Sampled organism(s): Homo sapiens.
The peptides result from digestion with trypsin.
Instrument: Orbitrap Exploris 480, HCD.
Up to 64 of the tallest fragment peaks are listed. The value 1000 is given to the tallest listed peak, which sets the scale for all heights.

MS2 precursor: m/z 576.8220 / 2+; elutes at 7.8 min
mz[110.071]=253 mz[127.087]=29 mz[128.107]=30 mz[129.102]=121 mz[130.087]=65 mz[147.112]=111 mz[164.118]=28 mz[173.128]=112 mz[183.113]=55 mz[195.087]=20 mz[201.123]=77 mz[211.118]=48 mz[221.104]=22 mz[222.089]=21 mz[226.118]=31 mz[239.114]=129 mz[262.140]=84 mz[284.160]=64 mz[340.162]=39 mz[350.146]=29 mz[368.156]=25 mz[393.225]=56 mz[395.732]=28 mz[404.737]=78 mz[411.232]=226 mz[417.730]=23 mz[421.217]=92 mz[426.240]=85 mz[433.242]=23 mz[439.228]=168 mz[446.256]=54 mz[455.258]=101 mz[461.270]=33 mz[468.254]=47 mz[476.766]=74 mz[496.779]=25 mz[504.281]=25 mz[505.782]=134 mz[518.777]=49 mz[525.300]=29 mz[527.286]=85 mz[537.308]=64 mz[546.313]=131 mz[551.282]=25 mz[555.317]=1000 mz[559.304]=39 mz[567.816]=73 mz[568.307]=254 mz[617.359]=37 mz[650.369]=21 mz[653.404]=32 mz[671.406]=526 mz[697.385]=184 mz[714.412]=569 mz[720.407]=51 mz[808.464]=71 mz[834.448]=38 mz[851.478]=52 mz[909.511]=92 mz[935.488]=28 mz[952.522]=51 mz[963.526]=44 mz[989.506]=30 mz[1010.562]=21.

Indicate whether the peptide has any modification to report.
Yes. The peptide carries the following: carbamylation on K8.

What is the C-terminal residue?
Lysine, i.e. K.

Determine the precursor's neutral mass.
1151.629 Da, calculated as (m/z − 1.00728) × 2.

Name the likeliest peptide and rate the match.
VTTHPLAK[+43.0058]DK, 90%

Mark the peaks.
110.07 = imm. H | 129.10 = y1-H2O | 130.09 = y1-NH3 | 147.11 = y1 | 173.13 = a2 | 183.11 = b2-H2O | 201.12 = b2 | 211.12 = int(TH-CO) | 221.10 = int(TH-H2O) | 239.11 = int(TH) | 262.14 = y2 | 284.16 = b3-H2O | 340.16 = int(TTH) | 411.23 = a4 | 417.73 = y7-NH3²⁺ | 421.22 = b4-H2O | 426.24 = y7²⁺ | 433.24 = y3 | 439.23 = b4 | 446.26 = b8²⁺ | 468.25 = y8-NH3²⁺ | 476.77 = y8²⁺ | 504.28 = y4 | 518.78 = y9-NH3²⁺ | 527.29 = y9²⁺ | 567.82 = prec-H2O²⁺ | 568.31 = prec-NH3²⁺ | 617.36 = y5 | 697.39 = y6-NH3 | 714.41 = y6 | 720.41 = b7 | 834.45 = y7-NH3 | 851.48 = y7 | 935.49 = y8-NH3 | 952.52 = y8 | 989.51 = b9-NH3

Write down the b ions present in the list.
b2, b4, b7 and b8.

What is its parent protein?
Parkinson disease protein 7 (PARK7, Q99497), residues 123 to 132.

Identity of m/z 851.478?
The signal at m/z 851.478 is annotated y7: the last 7 residues (HPLAKDK), charge 1+.

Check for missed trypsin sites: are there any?
Zero missed sites.